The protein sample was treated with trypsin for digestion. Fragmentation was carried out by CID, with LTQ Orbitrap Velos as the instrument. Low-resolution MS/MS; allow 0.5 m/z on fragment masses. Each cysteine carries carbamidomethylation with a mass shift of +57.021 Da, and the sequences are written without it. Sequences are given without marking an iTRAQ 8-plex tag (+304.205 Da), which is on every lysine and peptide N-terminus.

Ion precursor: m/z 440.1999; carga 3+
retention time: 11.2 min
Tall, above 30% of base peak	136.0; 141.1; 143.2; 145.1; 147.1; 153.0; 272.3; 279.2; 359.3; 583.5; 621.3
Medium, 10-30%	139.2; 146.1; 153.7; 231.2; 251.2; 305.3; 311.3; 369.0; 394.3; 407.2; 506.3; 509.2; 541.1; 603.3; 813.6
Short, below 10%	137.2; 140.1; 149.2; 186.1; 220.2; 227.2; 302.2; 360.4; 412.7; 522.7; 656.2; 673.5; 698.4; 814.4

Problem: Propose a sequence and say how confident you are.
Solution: DYDDM[Oxidation]SPR - confident, 98%

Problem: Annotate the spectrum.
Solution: y2 = 272.3, imm(Y) = 136.0, y3 = 359.3, b2 = 583.5, y5 = 621.3, y5(2+) = 311.3, y5-18 = 603.3, y4 = 506.3, b4(2+) = 407.2, y6(2+) = 369.0, b3 = 698.4, y5-18(2+) = 302.2, y3 iso1 = 360.4

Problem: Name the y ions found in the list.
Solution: y2, y3, y4, y5 and y6.

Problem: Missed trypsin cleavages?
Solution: Zero.

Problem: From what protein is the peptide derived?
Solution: Heterogeneous nuclear ribonucleoprotein K (Hnrnpk, P61980, Rattus norvegicus), residues 279 to 286; the same sequence is also encoded elsewhere (other genes: 5).